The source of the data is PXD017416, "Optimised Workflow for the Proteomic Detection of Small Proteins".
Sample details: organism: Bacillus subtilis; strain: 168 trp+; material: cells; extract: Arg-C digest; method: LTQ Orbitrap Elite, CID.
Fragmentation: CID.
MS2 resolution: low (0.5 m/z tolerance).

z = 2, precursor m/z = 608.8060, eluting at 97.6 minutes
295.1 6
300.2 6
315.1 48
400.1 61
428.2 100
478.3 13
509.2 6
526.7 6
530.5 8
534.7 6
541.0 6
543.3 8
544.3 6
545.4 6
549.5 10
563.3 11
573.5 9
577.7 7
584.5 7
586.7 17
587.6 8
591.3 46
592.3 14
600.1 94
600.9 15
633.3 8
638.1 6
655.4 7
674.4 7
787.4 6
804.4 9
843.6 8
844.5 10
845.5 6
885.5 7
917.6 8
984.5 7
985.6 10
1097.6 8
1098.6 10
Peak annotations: 584.5 b6 | 600.1 precursor-H2O 2+ | 633.3 y6 | 655.4 b7 | 787.4 y8-NH3 | 804.4 y8 | 984.5 b10 | 1097.6 b11
Plausible peptides:
1. ALEVGNADDVLT: 85%
Mods: none; Elemental formula: C51H85N13O21; Backbone bonds with an ion: 5 of 11; Neutral mass: 1215.597 Da; Specificity: one end was not made by the enzyme